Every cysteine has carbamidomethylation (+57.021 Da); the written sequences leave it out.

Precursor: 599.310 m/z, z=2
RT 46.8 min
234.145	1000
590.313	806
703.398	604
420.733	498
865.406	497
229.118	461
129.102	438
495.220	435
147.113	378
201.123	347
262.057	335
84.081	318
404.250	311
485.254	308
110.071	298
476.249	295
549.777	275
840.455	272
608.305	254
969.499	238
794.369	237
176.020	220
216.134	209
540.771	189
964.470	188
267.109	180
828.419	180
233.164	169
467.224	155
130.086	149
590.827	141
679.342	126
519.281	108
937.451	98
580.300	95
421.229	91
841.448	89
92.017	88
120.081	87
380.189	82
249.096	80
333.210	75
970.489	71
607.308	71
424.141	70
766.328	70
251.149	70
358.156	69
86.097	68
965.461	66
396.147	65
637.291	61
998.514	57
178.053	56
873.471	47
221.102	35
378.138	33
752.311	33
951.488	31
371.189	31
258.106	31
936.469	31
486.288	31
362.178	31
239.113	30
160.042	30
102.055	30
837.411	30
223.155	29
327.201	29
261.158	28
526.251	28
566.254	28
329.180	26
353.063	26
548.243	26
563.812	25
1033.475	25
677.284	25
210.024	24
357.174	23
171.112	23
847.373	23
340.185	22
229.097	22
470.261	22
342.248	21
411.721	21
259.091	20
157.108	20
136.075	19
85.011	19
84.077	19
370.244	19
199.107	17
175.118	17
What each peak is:
ion	m/z
immonium K-NH3	84.081
immonium L/I	86.097
immonium E	102.055
immonium H	110.071
y1-H2O	129.102
y1-NH3	130.086
y1	147.113
internal-AV	171.112
a2	201.123
y2-H2O	216.134
internal-HI-CO	223.155
b2	229.118
y2	234.145
internal-EH-CO	239.113
internal-EH-H2O	249.096
internal-HI	251.149
internal-ADA	258.106
internal-EE	259.091
internal-EH	267.109
y3	333.210
internal-ADAV	357.174
b3	358.156
y4	404.250
y8-H2O++	411.721
y8++	420.733
a4	467.224
y9-H2O++	476.249
y9++	485.254
b4	495.220
y5	519.281
b10++	526.251
y10-H2O++	540.771
y10++	549.777
y6	590.313
b5	608.305
b6	679.342
y7	703.398
b7	794.369
a8	837.411
y8	840.455
b8	865.406
y9-H2O	951.488
b9	964.470
y9	969.499
Candidate peptides:
#1 VEEHIADAVSK, probability 99%
Formula: C51H84N14O19
Matched intensity: 77%
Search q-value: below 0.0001
Organism: Pseudomonas aeruginosa
Order taken from the database: none

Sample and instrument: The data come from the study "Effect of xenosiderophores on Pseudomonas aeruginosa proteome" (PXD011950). The sample was prepared from Pseudomonas aeruginosa PAO1. Cells lysed by sonication; protein precipitated with ammonium acetate in methanol, reduced, alkylated and digested with trypsin; nanoLC-MS/MS on an EASY-nLC 1000 with a Q Exactive Plus, label-free shotgun proteomics. Sample conditions: strain: PAO1; material: cell lysate; medium: iron-starvation medium. Proteins were subjected to digestion with trypsin.